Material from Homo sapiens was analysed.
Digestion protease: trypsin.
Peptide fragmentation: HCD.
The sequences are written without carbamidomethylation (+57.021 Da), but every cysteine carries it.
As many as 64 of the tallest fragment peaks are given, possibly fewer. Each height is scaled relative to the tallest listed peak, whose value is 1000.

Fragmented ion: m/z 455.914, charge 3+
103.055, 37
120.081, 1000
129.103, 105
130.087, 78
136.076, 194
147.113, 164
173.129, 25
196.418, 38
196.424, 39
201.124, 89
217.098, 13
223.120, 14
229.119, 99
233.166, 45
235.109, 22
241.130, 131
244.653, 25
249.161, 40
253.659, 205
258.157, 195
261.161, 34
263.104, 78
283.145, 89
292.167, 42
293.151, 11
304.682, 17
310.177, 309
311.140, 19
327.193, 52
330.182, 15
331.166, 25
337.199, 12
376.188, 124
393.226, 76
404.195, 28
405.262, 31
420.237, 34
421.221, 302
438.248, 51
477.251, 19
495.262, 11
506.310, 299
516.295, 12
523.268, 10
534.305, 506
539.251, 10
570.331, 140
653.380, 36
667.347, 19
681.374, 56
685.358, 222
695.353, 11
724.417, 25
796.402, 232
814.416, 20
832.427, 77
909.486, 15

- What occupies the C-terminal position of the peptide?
  Lysine (K)

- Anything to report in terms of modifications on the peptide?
  None.

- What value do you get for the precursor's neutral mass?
  1364.720 Da. Working: subtract the proton mass 1.00728 from the m/z, then multiply by 3.

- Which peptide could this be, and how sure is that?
  * TRYIFDLFYK (99%)

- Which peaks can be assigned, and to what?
  147.113 -> y1 +K, 310.177 -> y2 +Y, 570.331 -> y4 +LF, 685.358 -> y5 +D, 832.427 -> y6 +F, 258.157 -> b2 +TR, 421.221 -> b3 +Y, 534.305 -> b4 +I, 681.374 -> b5 +F, 796.402 -> b6 +D, 909.486 -> b7 +L, 129.103 -> y1-H2O, 130.087 -> y1-NH3, 292.167 -> y2-H2O, 293.151 -> y2-NH3, 667.347 -> y5-H2O, 814.416 -> y6-H2O, 241.130 -> b2-NH3, 404.195 -> b3-NH3, 516.295 -> b4-H2O, 393.226 -> a3, 506.310 -> a4, 653.380 -> a5, 201.124 -> int DL-CO, 229.119 -> int DL, 233.166 -> int IF-CO, 235.109 -> int FD-CO, 261.161 -> int IF, 263.104 -> int FD, 283.145 -> int FY-CO, 311.140 -> int FY, 376.188 -> int IFD, 539.251 -> int YIFD, 120.081 -> F immonium, 136.076 -> Y immonium